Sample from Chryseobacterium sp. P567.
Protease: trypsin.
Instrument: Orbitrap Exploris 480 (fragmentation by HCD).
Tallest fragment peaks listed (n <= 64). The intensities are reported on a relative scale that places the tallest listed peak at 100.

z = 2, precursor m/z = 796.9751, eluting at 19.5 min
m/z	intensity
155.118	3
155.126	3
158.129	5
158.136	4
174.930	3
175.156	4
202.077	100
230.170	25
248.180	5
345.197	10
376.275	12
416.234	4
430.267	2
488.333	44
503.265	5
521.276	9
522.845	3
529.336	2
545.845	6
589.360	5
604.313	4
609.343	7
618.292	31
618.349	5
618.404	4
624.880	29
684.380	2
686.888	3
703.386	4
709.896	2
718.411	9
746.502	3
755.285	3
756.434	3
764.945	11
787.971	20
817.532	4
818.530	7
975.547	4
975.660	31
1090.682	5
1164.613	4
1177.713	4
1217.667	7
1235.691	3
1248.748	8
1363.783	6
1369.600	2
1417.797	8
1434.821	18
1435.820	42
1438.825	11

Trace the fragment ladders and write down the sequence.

The precursor m/z of 796.9751 at charge 2+ translates to a neutral mass of 1591.936 Da.

y-ion ladder, read starting at the C-terminus, from H2O plus a proton (19.018):
y1 376.275: +357.257 = K(+229.16)
y3 618.404: +242.129 = perhaps E + L/I (order unknown)
y4 975.660: +357.256 = K(+229.16)
y5 1090.682: +115.022 = tentatively D
y6 1177.713: +87.031 = S
y7 1248.748: +71.035 = A
Step from the last y ion to MH+: 344.19 = D with the terminal +229.16

b ions, from the N-terminus, starting at a proton (1.007):
b1 345.197: +344.190 = D with the terminal +229.16
b2 416.234: +71.037 = A
b3 503.265: +87.031 = S
b4 618.292: +115.027 = tentatively D
b5 975.547: +357.255 = K(+229.16)
b7 1217.667: +242.120 = perhaps E + L/I, or N + Q (order unknown)
Last b ion to MH+ minus water: 357.27 = K(+229.16)

Together the steps give [+229.1629]-DAS[gap 115.027]K[+229.1629][gap 242.120]K[+229.1629], with each open stretch written as its mass.

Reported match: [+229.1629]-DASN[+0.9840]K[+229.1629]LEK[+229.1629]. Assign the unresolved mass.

115.027 Da is N[+0.9840], whose residues add up to 115.027.
242.120 Da is LE, whose residues add up to 242.127.
The whole peptide comes to 1591.939 Da, against 1591.936 measured.

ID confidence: 0.99
Peaks accounted for: {"376.275": "y1", "618.404": "y3", "975.660": "y4", "488.333": "y4++", "1090.682": "y5", "545.845": "y5++", "1177.713": "y6", "589.360": "y6++", "1248.748": "y7", "624.880": "y7++", "345.197": "b1", "416.234": "b2", "503.265": "b3", "618.292": "b4", "975.547": "b5", "1217.667": "b7", "609.343": "b7++", "787.971": "precursor-H2O++", "230.170": "tag ion"}